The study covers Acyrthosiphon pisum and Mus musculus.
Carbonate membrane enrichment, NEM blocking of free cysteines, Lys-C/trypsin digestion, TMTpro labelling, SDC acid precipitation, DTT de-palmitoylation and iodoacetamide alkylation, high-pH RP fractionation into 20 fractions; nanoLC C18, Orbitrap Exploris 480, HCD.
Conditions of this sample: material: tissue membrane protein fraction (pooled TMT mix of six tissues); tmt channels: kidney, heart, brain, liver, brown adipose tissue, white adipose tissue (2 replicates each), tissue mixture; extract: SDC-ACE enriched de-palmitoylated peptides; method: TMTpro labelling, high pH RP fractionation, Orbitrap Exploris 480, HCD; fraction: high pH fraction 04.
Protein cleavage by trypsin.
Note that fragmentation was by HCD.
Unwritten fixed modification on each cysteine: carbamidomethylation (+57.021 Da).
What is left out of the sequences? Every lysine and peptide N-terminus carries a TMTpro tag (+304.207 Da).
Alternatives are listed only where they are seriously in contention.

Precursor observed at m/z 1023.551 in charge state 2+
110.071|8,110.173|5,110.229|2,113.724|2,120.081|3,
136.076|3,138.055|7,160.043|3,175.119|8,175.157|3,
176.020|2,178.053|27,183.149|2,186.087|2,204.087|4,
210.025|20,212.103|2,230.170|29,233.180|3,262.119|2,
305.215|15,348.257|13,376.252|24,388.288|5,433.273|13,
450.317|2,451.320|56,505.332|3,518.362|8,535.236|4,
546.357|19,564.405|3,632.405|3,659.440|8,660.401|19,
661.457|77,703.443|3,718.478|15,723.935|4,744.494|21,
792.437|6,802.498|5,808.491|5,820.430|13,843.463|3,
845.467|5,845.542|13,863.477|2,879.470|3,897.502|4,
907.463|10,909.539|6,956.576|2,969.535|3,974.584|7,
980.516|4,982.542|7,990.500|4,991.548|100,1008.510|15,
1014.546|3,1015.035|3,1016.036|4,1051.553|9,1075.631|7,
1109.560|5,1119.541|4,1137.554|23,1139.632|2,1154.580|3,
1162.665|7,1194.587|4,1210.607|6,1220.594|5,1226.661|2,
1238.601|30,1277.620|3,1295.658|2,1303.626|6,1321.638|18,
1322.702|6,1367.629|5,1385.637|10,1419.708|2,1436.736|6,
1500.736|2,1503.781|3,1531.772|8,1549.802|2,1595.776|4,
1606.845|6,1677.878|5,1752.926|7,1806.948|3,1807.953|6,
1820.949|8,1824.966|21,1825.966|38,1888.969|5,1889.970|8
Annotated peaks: whole tag 305.215, a1+ 348.257, b1+ 376.252, b2+ 433.273, y1+ 451.320, a3+ 518.362, b3+ 546.357, y2+ 564.405, a4+ 632.405, b4+ 660.401, y3+ 661.457, y4-CH4SO+ 744.494, a5+ 792.437, y4+ 808.491, b5+ 820.430, y5-CH4SO+ 845.542, a6+ 879.470, b6+ 907.463, y5+ 909.539, y6-CH4SO+ 974.584, a7+ 980.516, b7-H2O+ 990.500, prec-CH4SO++ 991.548, b7+ 1008.510, prec-H2O++ 1014.546, prec-NH3++ 1015.035, y7-CH4SO+ 1075.631, a8+ 1109.560, b8-H2O+ 1119.541, b8+ 1137.554, y7+ 1139.632, y8-CH4SO+ 1162.665, a9+ 1210.607, b9-H2O+ 1220.594, y8+ 1226.661, b9+ 1238.601, b10-CH4SO+ 1321.638, y9-CH4SO+ 1322.702, b10-H2O+ 1367.629, b10+ 1385.637, y10-CH4SO+ 1436.736, y10+ 1500.736, b12-CH4SO+ 1531.772, b12+ 1595.776, y12-CH4SO+ 1606.845
Leading candidate: AGLNCSTETM(+15.99)PIK (prob. 0.99)
Modified residues: oxidation on M10 | Theoretical neutral mass: 2045.0782 Da | Intensity explained: 64% | Backbone bonds with an ion: 12 of 12 | Observed mass: 2045.087 Da | Residues whose order the peaks leave open: none